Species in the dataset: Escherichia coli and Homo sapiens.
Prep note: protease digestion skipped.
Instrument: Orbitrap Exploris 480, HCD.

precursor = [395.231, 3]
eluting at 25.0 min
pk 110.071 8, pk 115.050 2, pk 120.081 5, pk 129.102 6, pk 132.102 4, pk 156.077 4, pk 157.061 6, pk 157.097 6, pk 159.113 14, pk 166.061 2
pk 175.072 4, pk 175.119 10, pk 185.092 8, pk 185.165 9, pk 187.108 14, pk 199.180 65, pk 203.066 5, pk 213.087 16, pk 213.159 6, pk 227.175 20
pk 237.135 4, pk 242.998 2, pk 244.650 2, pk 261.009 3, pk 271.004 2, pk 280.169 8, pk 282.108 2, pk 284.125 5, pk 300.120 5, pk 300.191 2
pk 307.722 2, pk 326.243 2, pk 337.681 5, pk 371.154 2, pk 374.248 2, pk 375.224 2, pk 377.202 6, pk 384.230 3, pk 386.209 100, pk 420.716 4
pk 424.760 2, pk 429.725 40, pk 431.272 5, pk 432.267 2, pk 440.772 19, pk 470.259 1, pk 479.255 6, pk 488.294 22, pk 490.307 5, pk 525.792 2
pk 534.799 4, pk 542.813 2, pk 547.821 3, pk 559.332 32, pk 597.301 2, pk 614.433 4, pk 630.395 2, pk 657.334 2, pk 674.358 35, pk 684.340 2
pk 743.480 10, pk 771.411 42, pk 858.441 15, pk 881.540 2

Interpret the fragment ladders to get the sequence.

For precursor m/z 395.231 and charge 3+: neutral mass 1182.671 Da.

y ions, from the C-terminus, starting at water plus a proton (19.018):
y1 175.119: +156.101 = R
y3 374.248: +199.129 = a gap that may be A + K (this step gives no order)
y4 431.272: +57.024 = G
y5 488.294: +57.022 = G
y6 559.332: +71.038 = A
y7 674.358: +115.026 = D
y8 771.411: +97.053 = P
y9 858.441: +87.030 = S
Gap between the last y ion and the whole peptide (MH+): 325.24 = an open gap

Start at 1.007 (a proton) and follow the b series from the N-terminus:
b2 227.175: +226.168 = perhaps L/I + L/I
b3 326.243: +99.068 = V

That gives {226.168}VSPDAGG{199.129}R; these steps do not settle the rest.

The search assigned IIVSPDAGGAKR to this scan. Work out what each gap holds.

Gap 226.168 -> II (226.168)
Gap 199.129 -> AK (199.132)
Peptide mass: 1182.672 Da (calculated).

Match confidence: confident
Interpreted peaks: 115.050 = internal GG, 157.097 = internal SP-CO, 159.113 = internal VS-CO, 175.119 = y1, 185.092 = internal SP, 185.165 = internal IV-CO, 187.108 = internal VS, 199.180 = a2, 213.087 = internal PD, 213.159 = internal IV, 227.175 = b2, 244.650 = y5²⁺, 280.169 = y6²⁺, 282.108 = internal SPD-H2O, 284.125 = internal PDA, 300.120 = internal SPD, 300.191 = internal IVS, 326.243 = b3, 337.681 = y7²⁺, 371.154 = internal SPDA, 374.248 = y3, 377.202 = y8-H2O²⁺, 386.209 = y8²⁺, 420.716 = y9-H2O²⁺, 429.725 = y9²⁺, 431.272 = y4, 470.259 = y10-H2O²⁺, 479.255 = y10²⁺, 488.294 = y5, 559.332 = y6, 657.334 = y7-NH3, 674.358 = y7, 771.411 = y8, 858.441 = y9